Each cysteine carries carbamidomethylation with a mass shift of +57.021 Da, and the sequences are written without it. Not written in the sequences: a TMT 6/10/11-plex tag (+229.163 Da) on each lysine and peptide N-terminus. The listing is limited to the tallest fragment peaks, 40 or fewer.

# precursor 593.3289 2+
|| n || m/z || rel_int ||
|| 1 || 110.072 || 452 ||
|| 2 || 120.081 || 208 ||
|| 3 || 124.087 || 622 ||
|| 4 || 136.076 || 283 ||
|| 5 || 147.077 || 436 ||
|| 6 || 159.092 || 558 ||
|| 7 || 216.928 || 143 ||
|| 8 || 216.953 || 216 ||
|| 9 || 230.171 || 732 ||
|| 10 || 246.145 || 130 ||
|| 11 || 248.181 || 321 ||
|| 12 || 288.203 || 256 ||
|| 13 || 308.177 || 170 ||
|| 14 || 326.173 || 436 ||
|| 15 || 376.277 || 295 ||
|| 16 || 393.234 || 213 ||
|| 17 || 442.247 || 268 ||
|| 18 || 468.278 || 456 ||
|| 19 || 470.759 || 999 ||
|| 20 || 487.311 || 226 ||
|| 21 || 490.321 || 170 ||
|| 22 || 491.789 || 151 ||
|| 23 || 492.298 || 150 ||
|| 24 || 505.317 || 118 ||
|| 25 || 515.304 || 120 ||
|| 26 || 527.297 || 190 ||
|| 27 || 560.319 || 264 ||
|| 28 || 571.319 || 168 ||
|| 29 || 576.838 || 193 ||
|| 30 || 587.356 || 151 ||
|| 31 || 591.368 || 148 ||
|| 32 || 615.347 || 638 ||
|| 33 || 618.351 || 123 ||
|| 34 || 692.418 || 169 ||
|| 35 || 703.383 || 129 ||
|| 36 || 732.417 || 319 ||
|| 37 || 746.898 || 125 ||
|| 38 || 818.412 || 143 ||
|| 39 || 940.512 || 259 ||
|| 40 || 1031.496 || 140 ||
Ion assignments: y_1 147.077, y_2 246.145, b_2 468.278, b_3 615.347, b_6 940.512, b_6(2+) 470.759, a_3 587.356, PLD internal 326.173, immonium H 110.072, immonium F 120.081, cleaved tag 230.171
Candidate peptides: {"THFPLDVQ": "90%"}
PTMs: only the fixed ones | Chemical formula: C52[13C]4H85N12[15N]O15 | Calculated mass: 1184.6393 Da | Precursor mass error: +3.4 ppm | Matched intensity: 43% | Bonds covered: 4 of 7 | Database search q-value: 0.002 | Protein match: Lysosomal alpha-glucosidase (Gaa, Q6P7A9) | Protein positions: 394-401 | Taxon: Rattus norvegicus

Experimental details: The sample was obtained from Rattus norvegicus. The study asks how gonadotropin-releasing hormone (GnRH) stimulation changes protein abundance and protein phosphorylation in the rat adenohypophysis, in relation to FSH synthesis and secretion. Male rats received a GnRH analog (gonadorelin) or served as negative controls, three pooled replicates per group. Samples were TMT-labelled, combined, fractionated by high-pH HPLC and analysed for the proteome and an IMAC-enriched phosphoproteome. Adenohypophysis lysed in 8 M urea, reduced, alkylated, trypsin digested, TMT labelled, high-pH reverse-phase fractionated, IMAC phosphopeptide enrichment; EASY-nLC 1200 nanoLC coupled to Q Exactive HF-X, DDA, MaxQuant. The digestion used trypsin. Fragmentation | HCD.